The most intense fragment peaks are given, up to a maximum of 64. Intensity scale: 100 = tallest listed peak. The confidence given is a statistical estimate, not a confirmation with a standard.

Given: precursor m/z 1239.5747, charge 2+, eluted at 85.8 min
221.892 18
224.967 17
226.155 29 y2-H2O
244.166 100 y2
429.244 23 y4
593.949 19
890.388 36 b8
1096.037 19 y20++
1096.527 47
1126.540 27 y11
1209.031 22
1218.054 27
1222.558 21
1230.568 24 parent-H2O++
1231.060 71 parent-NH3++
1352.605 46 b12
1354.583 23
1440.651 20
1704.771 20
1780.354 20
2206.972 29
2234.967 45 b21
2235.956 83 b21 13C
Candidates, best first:
  TADTTREDMAFLSYTSGTTGQPK, probability 60%
  anything else, probability 40%
Measured neutral mass: 2477.135 Da

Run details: Sample species: Bacillus atrophaeus ATCC 9372. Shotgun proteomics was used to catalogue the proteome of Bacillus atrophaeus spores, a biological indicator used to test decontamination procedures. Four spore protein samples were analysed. Spore proteins briefly migrated on SDS-PAGE, excised as a single band, trypsin digested, and analysed by LC-MS/MS on a Q Exactive HF. Digestion was done with trypsin. Instrument: Q Exactive HF.